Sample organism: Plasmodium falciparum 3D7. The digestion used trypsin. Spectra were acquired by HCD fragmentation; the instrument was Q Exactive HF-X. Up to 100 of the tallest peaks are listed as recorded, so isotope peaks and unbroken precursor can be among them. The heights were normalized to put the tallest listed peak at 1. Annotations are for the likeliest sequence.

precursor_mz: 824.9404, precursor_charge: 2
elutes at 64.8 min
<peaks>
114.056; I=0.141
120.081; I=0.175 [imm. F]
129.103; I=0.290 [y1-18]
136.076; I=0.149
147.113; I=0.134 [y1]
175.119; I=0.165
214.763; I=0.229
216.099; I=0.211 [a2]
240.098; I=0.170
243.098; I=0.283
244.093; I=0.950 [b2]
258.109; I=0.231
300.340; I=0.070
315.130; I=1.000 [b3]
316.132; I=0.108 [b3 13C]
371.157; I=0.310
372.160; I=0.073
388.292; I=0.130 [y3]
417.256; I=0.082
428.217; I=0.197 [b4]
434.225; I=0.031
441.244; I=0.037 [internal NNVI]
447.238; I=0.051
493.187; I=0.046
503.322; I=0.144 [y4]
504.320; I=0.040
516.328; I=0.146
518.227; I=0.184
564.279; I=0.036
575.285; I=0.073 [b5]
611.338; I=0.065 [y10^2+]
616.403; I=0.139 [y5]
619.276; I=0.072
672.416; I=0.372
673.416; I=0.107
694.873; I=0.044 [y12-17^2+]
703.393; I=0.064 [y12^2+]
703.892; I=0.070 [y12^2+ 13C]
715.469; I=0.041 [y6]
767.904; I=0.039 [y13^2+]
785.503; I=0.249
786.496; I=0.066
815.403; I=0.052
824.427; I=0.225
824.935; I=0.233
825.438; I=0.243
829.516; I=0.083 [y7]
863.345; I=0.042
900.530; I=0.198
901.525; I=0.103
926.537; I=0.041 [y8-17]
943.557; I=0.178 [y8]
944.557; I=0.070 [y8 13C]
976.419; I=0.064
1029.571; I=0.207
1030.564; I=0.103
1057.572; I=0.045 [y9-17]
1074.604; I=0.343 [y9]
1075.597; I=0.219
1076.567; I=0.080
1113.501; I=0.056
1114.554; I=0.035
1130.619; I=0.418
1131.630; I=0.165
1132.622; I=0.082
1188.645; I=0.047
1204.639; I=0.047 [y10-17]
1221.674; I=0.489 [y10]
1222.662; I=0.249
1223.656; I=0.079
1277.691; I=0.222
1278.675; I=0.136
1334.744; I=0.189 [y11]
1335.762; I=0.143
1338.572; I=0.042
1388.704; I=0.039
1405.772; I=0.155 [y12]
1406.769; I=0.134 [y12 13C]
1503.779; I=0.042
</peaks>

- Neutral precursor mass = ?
  1647.866 Da; that is (m/z − 1.00728) times 2.

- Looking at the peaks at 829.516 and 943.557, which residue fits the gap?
  The step is 114.041; asparagine (N) has residue mass 114.043 and matches it.

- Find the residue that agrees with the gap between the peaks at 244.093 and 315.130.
  The residue mass of alanine (A) is 71.037, which matches the gap of 71.037.

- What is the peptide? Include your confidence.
  1. NEALFMNNVIDKIK | 0.99

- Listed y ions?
  y1, y3, y4, y5, y6, y7, y8, y9, y10, y11, y12 and y13.

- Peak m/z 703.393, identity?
  mz=703.393; ion=y12^2+; description=the last 12 residues (ALFMNNVIDKIK), charge 2+